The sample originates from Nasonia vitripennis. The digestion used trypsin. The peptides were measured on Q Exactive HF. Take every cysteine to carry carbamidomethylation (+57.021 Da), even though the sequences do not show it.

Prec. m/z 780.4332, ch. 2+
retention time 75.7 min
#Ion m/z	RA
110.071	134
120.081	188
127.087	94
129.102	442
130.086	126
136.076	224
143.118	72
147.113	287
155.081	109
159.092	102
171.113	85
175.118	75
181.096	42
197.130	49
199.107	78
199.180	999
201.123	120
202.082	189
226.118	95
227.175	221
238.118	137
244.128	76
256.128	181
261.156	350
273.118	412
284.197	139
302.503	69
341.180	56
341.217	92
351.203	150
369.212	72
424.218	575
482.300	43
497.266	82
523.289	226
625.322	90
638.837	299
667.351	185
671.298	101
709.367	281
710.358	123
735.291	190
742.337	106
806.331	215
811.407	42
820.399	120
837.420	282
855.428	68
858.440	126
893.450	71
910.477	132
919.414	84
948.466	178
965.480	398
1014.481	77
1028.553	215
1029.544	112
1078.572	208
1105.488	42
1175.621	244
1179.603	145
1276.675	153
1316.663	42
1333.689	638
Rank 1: IIGPTLQQWVYNK, 99%
Modified residues: none
Formula: C74H114N18O19
Precursor error: +0.7 ppm
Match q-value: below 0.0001
Protein: Cytochrome b-c1 complex subunit 7 (100113761, A0A7M7QTR4)
Stretches of unproven order: none
Labelled peaks: y1+ (147.113), y2+ (261.156), y3+ (424.218), y4+ (523.289), y5+ (709.367), y6+ (837.420), y7+ (965.480), y8+ (1078.572), y9+ (1179.603), y10+ (1276.675), y10++ (638.837), y11+ (1333.689), y11++ (667.351), b2+ (227.175), b3+ (284.197), b5+ (482.300), y1-H2O+ (129.102), y1-NH3+ (130.086), y2-NH3+ (244.128), y6-NH3+ (820.399), y7-NH3+ (948.466), y11-NH3+ (1316.663), a2+ (199.180), internal GP-CO (127.087), internal IG-CO (143.118), internal GP (155.081), internal IG (171.113), internal PT-H2O (181.096), internal PT (199.107), internal GPT-H2O (238.118), internal GPT (256.128), internal IGPT (369.212), immonium Y (136.076), immonium W (159.092)